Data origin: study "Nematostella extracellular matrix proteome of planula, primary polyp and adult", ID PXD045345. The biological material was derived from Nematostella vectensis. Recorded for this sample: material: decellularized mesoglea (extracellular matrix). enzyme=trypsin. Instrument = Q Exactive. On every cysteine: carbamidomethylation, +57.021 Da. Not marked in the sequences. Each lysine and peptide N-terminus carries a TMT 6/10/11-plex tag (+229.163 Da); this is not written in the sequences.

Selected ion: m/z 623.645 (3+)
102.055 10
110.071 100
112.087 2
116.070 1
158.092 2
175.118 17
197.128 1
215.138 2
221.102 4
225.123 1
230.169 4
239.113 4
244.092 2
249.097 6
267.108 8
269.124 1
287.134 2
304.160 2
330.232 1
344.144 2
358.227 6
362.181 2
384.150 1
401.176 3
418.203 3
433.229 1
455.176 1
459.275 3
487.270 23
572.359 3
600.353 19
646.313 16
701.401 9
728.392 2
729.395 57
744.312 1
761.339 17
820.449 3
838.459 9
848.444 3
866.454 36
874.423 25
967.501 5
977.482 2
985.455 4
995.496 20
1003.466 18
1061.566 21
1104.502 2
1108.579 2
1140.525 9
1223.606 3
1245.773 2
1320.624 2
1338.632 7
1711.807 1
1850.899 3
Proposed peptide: QELEHELDDLNER (near certain, 99%)
Modifications: only the fixed ones
Share of listed intensity explained: 90%
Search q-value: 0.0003
Protein: Myosin motor domain-containing protein (NEMVEDRAFT_v1g60683, A7RUF8)
Protein's organism: Nematostella vectensis
Neutral mass: 1867.913 Da
Stretches of unproven order: none
Peak identities:
| m/z | ion |
|---|---|
| 102.055 | immonium E |
| 110.071 | immonium H |
| 112.087 | immonium R-NH3 |
| 158.092 | y1-NH3+ |
| 175.118 | y1+ |
| 230.169 | whole tag |
| 239.113 | int. EH-CO |
| 244.092 | int. NE |
| 249.097 | int. EH-H2O |
| 267.108 | int. EH |
| 287.134 | y2-NH3+ |
| 304.160 | y2+ |
| 330.232 | a1+ |
| 344.144 | int. LDD |
| 358.227 | b1+ |
| 401.176 | y3-NH3+ |
| 418.203 | y3+ |
| 459.275 | a2+ |
| 487.270 | b2+ |
| 572.359 | a3+ |
| 600.353 | b3+ |
| 646.313 | y5+ |
| 701.401 | a4+ |
| 729.395 | b4+ |
| 744.312 | y6-NH3+ |
| 761.339 | y6+ |
| 838.459 | a5+ |
| 848.444 | b5-H2O+ |
| 866.454 | b5+ |
| 874.423 | y7+ |
| 967.501 | a6+ |
| 977.482 | b6-H2O+ |
| 985.455 | y8-H2O+ |
| 995.496 | b6+ |
| 1003.466 | y8+ |
| 1108.579 | b7+ |
| 1140.525 | y9+ |
| 1223.606 | b8+ |
| 1320.624 | b9-H2O+ |
| 1338.632 | b9+ |